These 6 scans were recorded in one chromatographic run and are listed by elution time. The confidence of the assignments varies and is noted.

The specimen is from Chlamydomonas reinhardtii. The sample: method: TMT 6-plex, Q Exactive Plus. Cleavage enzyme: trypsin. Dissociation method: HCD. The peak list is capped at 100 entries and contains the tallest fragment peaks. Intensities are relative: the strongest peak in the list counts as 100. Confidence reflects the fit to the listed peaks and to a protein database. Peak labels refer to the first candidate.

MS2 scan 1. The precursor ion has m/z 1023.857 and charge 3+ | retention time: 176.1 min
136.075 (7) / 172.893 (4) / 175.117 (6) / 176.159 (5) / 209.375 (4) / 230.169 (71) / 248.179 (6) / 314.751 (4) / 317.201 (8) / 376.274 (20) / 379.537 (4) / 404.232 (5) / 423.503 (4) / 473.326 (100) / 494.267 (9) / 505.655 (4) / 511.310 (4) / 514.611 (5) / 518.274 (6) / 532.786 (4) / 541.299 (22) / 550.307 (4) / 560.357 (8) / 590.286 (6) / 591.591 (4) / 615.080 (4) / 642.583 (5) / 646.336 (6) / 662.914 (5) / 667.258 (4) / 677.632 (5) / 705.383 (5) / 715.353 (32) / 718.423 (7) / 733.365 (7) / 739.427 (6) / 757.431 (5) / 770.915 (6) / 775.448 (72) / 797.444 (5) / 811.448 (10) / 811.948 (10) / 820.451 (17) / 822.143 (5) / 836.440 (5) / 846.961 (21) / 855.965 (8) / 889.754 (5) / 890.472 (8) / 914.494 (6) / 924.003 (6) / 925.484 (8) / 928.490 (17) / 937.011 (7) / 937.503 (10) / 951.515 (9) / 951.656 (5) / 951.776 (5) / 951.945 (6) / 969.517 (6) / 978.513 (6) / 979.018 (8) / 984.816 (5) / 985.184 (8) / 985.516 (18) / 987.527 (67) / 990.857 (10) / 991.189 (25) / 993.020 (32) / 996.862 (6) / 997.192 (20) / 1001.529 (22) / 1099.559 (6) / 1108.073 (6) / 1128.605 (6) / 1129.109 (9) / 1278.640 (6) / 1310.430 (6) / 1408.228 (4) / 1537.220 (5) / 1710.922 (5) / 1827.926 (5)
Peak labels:
ion	m/z
y1	376.274
y2	473.326
y3	560.357
b1	317.201
b2	404.232
b3	518.274
b4	646.336
b5	733.365
b8++	550.307
b13++	770.915
b14++	820.451
b15	1710.922
b15++	855.965
b16++	937.503
b17++	1001.529
y6-H3PO4	757.431
y8-H3PO4	969.517
b5-H2O	715.353
b7-H2O	925.484
b8-H2O++	541.299
b14-H2O++	811.448
b15-H2O++	846.961
b16-H2O++	928.490
b17-NH3++	993.020
precursor-H3PO4+++	990.857
Y immonium	136.075
whole tag	230.169
b14-H2O++ 13C	811.948
precursor-H3PO4+++ 13C	991.189
Putative peptide: (+229.16)-SSNQSPLRPGSSLVAYQPN(+0.98)GGT(+79.97)SPK(+229.16) isolated at M+1 (prob. 60%) or (+229.16)-SSNQS(+79.97)PLRPGSSLVAYQPNGGTSPK(+229.16) isolated at M+2 (prob. 20%) or (+229.16)-SSNQSPLRPGSSLVAY(+79.97)QPNGGTSPK(+229.16) isolated at M+2 (prob. 5%)

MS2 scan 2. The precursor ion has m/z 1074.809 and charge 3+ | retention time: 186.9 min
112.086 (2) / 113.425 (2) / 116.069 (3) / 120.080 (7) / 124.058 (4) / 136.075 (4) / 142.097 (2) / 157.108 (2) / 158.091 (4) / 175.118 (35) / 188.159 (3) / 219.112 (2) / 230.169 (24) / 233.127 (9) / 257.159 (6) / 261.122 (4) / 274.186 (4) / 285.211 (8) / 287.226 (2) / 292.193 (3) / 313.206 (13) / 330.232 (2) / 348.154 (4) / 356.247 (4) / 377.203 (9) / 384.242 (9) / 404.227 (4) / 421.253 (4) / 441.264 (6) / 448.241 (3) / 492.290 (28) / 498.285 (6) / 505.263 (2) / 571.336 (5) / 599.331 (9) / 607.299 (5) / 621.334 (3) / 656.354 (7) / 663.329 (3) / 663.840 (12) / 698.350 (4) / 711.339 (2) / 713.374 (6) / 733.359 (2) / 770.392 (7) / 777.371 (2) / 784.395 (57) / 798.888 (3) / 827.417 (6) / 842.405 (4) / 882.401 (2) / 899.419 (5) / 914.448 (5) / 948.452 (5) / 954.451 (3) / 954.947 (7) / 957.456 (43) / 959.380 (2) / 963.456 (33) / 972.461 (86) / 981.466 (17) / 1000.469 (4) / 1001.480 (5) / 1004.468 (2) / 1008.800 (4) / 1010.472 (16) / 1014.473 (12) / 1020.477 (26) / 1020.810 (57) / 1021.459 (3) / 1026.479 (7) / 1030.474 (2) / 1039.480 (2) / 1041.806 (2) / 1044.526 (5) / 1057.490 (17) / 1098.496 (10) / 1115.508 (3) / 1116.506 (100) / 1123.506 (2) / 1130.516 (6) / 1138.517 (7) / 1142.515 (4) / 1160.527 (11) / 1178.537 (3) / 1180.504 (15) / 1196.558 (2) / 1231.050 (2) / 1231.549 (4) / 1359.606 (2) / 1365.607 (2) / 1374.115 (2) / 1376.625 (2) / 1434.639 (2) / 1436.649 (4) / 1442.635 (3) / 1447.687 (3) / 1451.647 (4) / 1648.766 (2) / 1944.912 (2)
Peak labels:
ion	m/z
y1	175.118
y2	274.186
y3	421.253
y4	492.290
y5	621.334
y6	784.395
y7	899.419
y8	1000.469
y9	1057.490
y10++	607.299
y11++	663.840
y18++	1021.459
b1	377.203
b2	448.241
b3	505.263
b5	663.329
b7	777.371
b12	1180.504
y1-H2O	157.108
y1-NH3	158.091
y2-NH3	257.159
y3-NH3	404.227
y7-NH3	882.401
y9-H2O	1039.480
y10-NH3	1196.558
y12-H3PO4++	698.350
y15-H3PO4++	798.888
y16-H3PO4++	842.405
y18-H3PO4++	972.461
y25-H3PO4++	1231.050
y29-H3PO4++	1374.115
b2-CH4SO	384.242
b3-CH4SO	441.264
b4-CH4SO	498.285
b5-CH4SO	599.331
b6-CH4SO	656.354
b7-CH4SO	713.374
b8-CH4SO	770.392
b9-CH4SO	827.417
b10-CH4SO	914.448
b11-CH4SO	1001.480
b12-CH4SO	1116.506
b14-CH4SO	1376.625
precursor-H3PO4+++	1041.806
internal PYS	348.154
R-NH3 immonium	112.086
F immonium	120.080
Y immonium	136.075
whole tag	230.169
y25-H3PO4++ 13C	1231.549
Putative peptide: (+229.16)-M(+15.99)AGGTGGGGSSDPYSGGSS(+79.97)LRGTDYEAFVR isolated at M+1 (prob. 85%) or (+229.16)-M(+15.99)AGGTGGGGSSDPYSGGS(+79.97)SLRGTDYEAFVR isolated at M+1 (prob. 10%)
The doubt is over which residue is modified.

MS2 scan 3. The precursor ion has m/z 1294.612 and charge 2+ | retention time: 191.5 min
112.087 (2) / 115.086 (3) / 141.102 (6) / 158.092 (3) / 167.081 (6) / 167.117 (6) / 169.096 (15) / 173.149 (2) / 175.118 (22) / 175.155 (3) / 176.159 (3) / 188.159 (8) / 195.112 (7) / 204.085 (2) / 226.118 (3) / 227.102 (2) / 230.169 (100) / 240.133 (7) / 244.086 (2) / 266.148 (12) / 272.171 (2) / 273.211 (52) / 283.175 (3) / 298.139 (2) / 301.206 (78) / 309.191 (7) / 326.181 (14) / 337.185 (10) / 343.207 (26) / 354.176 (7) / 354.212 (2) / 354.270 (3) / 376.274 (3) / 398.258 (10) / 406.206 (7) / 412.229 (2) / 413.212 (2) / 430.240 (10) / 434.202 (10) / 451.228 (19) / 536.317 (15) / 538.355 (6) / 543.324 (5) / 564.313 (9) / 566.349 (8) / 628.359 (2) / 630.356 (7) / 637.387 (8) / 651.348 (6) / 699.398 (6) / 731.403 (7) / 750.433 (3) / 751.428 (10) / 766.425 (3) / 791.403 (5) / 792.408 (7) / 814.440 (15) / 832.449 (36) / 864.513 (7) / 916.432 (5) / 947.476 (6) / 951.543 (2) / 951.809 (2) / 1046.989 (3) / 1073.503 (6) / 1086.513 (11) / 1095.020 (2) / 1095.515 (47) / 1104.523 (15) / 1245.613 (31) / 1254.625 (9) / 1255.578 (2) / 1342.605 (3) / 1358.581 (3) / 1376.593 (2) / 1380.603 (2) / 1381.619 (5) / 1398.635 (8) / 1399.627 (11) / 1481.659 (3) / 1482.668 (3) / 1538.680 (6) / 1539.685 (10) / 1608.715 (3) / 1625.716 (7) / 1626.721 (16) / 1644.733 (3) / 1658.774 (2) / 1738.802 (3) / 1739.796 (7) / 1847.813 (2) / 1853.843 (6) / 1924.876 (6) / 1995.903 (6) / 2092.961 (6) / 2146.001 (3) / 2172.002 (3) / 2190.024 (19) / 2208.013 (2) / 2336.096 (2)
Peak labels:
ion	m/z
y1	175.118
y3	343.207
y4	430.240
y5	543.324
y6	630.356
y7	731.403
y8	832.449
y9	947.476
y13	1398.635
b1	301.206
b2	398.258
b4	566.349
b5	637.387
b6	751.428
b7	864.513
b8	951.543
y1-NH3	158.092
y3-NH3	326.181
y4-H2O	412.229
y4-NH3	413.212
y8-H2O	814.440
y14-H3PO4	1481.659
y15-H3PO4	1538.680
y16-H3PO4	1625.716
y17-H3PO4	1738.802
y22-H3PO4++	1095.020
a1	273.211
a4	538.355
internal PAA	240.133
internal PPA	266.148
internal PPAA	337.185
internal PAAN	354.176
internal PPAAN	451.228
internal PPAANL	564.313
R-NH3 immonium	112.087
whole tag	230.169
y22-H3PO4++ 13C	1095.515
y13 13C	1399.627
y14-H3PO4 13C	1482.668
y15-H3PO4 13C	1539.685
y16-H3PO4 13C	1626.721
y17-H3PO4 13C	1739.796
Putative peptide: (+229.16)-APPAANLSGT(+79.97)GSC(+57.02)FDTTSLSPAR isolated at M+1 (prob. 85%) or (+229.16)-APPAANLSGTGS(+79.97)C(+57.02)FDTTSLSPAR isolated at M+1 (prob. 10%)
The doubt is over which residue is modified.

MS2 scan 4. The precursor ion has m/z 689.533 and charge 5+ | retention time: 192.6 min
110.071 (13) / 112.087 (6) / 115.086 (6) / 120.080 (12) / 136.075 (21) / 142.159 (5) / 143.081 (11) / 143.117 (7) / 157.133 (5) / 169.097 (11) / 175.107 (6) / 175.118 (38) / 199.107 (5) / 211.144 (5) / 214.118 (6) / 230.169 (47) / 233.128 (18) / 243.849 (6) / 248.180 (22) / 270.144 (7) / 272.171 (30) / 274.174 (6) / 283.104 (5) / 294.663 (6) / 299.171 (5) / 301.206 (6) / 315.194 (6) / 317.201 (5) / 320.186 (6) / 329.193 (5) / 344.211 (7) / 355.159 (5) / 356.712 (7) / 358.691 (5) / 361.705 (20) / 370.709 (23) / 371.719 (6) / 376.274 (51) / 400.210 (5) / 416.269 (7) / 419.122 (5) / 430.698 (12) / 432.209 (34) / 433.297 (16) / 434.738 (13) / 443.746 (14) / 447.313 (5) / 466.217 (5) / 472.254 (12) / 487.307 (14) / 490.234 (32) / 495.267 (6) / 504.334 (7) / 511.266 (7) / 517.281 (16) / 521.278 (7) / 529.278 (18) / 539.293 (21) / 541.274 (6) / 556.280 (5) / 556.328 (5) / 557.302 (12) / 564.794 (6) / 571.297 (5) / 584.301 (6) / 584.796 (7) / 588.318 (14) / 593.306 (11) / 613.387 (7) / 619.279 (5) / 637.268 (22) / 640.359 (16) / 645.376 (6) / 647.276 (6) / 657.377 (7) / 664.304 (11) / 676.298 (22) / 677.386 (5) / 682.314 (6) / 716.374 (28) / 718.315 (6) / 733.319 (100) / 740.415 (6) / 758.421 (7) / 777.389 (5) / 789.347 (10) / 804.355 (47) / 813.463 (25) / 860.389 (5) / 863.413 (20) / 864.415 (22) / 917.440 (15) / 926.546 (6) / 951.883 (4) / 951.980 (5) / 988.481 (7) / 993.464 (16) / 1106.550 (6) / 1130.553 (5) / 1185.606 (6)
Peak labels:
ion	m/z
y1	175.118
y6	490.234
y7	619.279
y8	676.298
y9	733.319
y10	804.355
y11	917.440
y12	988.481
y14	1130.553
b1	317.201
b2	416.269
b3	487.307
b4-H3PO4	556.328
b5-H3PO4	657.377
b6-H3PO4	758.421
b12-H3PO4	1185.606
internal AAA	214.118
internal GLQ	299.171
R-NH3 immonium	112.087
Y immonium	136.075
whole tag	230.169
Putative peptide: (+229.16)-SVAS(+79.97)TTQGGGAGLQPYGSGGGAAAAAALAGGEGGGGSR isolated at M+1 (prob. 70%) or (+229.16)-SVAST(+79.97)TQGGGAGLQPYGSGGGAAAAAALAGGEGGGGSR isolated at M+1 (prob. 15%)
The doubt is over which residue is modified.

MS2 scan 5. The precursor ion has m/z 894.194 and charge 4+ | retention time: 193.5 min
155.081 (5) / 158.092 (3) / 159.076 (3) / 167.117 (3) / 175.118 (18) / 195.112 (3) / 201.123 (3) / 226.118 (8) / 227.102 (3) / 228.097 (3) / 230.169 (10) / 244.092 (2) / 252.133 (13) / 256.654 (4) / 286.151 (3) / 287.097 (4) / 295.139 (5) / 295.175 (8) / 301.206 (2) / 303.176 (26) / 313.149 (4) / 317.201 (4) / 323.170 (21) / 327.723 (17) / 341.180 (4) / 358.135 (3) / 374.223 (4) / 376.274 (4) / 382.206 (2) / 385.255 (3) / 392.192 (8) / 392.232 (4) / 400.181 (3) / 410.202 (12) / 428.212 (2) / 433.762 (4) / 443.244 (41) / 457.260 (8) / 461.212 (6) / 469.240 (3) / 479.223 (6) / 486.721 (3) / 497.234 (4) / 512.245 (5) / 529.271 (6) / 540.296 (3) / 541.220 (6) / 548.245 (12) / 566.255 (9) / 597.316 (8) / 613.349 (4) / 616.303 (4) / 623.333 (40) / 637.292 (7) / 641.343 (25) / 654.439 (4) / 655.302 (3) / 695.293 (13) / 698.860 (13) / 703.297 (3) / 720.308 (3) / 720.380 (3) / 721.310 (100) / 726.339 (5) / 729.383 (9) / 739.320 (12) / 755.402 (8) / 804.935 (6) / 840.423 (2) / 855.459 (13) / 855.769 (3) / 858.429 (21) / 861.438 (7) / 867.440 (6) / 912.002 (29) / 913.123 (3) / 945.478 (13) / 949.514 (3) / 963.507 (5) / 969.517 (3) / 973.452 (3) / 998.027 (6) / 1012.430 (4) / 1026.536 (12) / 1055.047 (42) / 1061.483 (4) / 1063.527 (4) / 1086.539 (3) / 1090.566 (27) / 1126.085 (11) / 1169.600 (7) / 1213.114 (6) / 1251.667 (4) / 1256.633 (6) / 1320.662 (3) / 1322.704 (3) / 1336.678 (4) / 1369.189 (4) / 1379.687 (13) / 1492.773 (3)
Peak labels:
ion	m/z
y1	175.118
y2	303.176
y4	529.271
y5	616.303
y6	729.383
y7	858.429
y8	973.452
y9	1086.539
y12++	698.860
y13++	755.402
y14++	804.935
y15++	855.459
y16++	912.002
y17++	969.517
y18++	998.027
y19++	1026.536
y20++	1055.047
y21++	1090.566
y22++	1126.085
y23++	1169.600
y24++	1213.114
y25++	1256.633
y27++	1320.662
y28++	1369.189
y28+++	913.123
y29+++	945.478
b1	317.201
b2	374.223
b3	541.220
b5	739.320
b9	1061.483
y1-NH3	158.092
y2-NH3	286.151
y4-NH3	512.245
y7-H2O	840.423
y12-NH3	1379.687
y13-NH3	1492.773
b3-H3PO4	443.244
b4-H3PO4	540.296
b5-H3PO4	641.343
b5-H2O	721.310
b9-H3PO4	963.507
b26-H3PO4++	1251.667
internal PG	155.081
internal AS	159.076
internal PP-CO	167.117
internal PP	195.112
internal TV	201.123
internal PGA	226.118
internal PE	227.102
internal PPG	252.133
internal GGGD	287.097
internal PGAS	313.149
internal PPGA	323.170
internal PGASS	400.181
internal PPGAS	410.202
internal PPGASS	497.234
whole tag	230.169
Putative peptide: (+229.16)-SGS(+79.97)PTPPGASSSAAGGGDITVLPGRLDELSPEQR isolated at M+1 (prob. 99%)

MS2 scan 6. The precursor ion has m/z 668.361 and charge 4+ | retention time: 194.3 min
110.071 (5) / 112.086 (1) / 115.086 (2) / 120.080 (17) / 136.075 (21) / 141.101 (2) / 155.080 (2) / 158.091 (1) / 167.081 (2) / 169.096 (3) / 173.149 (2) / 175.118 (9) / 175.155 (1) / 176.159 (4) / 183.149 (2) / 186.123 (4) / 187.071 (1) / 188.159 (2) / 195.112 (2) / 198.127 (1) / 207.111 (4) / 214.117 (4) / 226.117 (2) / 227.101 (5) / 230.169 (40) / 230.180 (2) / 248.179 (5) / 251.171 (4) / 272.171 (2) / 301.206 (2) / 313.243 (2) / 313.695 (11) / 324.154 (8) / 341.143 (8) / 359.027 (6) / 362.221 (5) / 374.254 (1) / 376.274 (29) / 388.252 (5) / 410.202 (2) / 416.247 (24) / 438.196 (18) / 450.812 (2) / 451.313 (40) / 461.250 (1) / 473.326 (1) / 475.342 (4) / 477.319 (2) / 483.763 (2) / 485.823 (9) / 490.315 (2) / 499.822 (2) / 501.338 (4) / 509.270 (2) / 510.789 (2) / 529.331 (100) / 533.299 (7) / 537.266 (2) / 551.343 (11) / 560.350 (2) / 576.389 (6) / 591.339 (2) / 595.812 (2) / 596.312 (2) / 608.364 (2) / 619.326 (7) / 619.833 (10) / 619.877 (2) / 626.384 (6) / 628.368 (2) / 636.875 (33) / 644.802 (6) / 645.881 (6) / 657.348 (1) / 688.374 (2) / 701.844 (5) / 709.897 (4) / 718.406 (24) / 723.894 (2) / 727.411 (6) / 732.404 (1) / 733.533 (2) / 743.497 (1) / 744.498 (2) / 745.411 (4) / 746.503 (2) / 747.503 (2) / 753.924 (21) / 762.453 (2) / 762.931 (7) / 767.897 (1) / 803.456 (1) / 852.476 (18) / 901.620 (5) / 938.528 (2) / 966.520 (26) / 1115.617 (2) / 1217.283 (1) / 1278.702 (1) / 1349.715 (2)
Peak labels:
ion	m/z
y1	376.274
y2	733.533
y4	901.620
y4++	451.313
y7++	657.348
b1	416.247
b2	529.331
b3	626.384
b5	852.476
b6	966.520
y5-H3PO4++	485.823
y6-H3PO4++	551.343
y8-H3PO4++	636.875
y9-H3PO4++	718.406
y10-H3PO4++	753.924
y11-H3PO4++	803.456
a1	388.252
a2	501.338
a6	938.528
internal PA-CO	141.101
internal PA	169.096
internal NV-CO	186.123
internal PP	195.112
internal NV	214.117
internal PE	227.101
internal PPE	324.154
internal PEN	341.143
internal PPEN	438.196
internal PPENV	537.266
Y immonium	136.075
whole tag	230.169
Putative peptide: (+229.16)-WLPPENVAYGNMS(+79.97)PAK(+229.16)K(+229.16) isolated at M+1 (prob. 98%)